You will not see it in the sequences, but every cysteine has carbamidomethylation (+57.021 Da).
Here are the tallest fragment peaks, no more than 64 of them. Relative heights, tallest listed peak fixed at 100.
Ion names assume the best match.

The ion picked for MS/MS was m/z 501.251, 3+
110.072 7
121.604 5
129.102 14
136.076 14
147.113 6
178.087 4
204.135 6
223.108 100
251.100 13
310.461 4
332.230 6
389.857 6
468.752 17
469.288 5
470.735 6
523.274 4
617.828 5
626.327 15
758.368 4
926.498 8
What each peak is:
- 147.113: y1 +K
- 204.135: y2 +G
- 332.230: y3 +K
- 469.288: y4 +H
- 926.498: y8
- 626.327: y11^2 +TSH
- 251.100: b2 +SY
- 129.102: y1-H2O
- 523.274: y9-H2O^2
- 223.108: a2
- 110.072: H immonium
- 136.076: Y immonium
Peptide matches:
1. SYTSHTNEIHKGK (confidence 99%)
PTMs: none
Calculated monoisotopic mass: 1500.7321 Da
Taxon: Homo sapiens
Precursor neutral mass: 1500.731 Da
Residues the ladder does not order: S1-Y2, T3-H5, T6-I9

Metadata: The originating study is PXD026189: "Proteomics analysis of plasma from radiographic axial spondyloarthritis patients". Species sampled: Homo sapiens. Recorded for this sample: material: depleted plasma; treatment: adalimumab; clinical group: axial spondyloarthritis, responder. Protein digestion was performed with trypsin. The peptides were measured on Q Exactive HF.